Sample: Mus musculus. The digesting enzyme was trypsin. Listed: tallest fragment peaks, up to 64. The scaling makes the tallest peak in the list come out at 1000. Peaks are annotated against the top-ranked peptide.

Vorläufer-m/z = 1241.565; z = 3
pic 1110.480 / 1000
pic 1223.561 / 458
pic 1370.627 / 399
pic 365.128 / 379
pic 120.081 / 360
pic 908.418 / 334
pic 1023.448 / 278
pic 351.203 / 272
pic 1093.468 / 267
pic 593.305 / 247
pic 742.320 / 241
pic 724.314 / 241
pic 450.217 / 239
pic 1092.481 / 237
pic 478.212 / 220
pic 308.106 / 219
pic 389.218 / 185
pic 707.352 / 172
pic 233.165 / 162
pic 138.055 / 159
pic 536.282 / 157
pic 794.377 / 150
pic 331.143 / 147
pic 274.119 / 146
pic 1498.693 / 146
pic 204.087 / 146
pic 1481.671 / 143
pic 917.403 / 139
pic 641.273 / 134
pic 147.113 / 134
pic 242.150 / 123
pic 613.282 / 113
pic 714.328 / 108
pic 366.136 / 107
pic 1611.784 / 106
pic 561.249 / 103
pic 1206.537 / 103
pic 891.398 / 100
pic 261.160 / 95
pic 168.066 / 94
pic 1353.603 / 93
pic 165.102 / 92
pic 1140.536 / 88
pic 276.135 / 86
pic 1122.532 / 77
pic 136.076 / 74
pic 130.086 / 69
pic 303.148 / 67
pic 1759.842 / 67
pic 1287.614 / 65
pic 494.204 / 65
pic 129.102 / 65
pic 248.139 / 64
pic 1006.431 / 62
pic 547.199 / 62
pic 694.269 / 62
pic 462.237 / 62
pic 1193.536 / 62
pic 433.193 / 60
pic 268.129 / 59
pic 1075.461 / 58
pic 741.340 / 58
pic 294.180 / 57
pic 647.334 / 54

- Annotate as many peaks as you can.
  y11 1110.480 | y12 1223.561 | y13 1370.627 | b3 365.128 | imm F 120.081 | y9 908.418 | y10 1023.448 | y3 351.203 | y11-NH3 1093.468 | y6 593.305 | b6 742.320 | b6-H2O 724.314 | a4 450.217 | y11-H2O 1092.481 | b4 478.212 | b2 308.106 | internal-FIQ 389.218 | y7 707.352 | internal-LF-CO 233.165 | y5 536.282 | y8 794.377 | internal-C(cam)GI 331.143 | y14 1498.693 | y14-NH3 1481.671 | b5 641.273 | y1 147.113 | internal-IQ 242.150 | a5 613.282 | a6 714.328 | y15 1611.784 | y12-NH3 1206.537 | y9-NH3 891.398 | internal-LF 261.160 | y13-NH3 1353.603 | b10 1140.536 | internal-QF 276.135 | b10-H2O 1122.532 | imm Y 136.076 | y1-NH3 130.086 | b11 1287.614 | internal-C(cam)GIY 494.204 | y1-H2O 129.102 | internal-QF-CO 248.139 | y10-NH3 1006.431 | y4-NH3 462.237 | y14-NH3^2 741.340 | y2 294.180

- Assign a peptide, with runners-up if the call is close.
  FC(cam)GIYTPSTLFTSDNEMFIQFISDNSNGGQGFK
Probability correct: 99%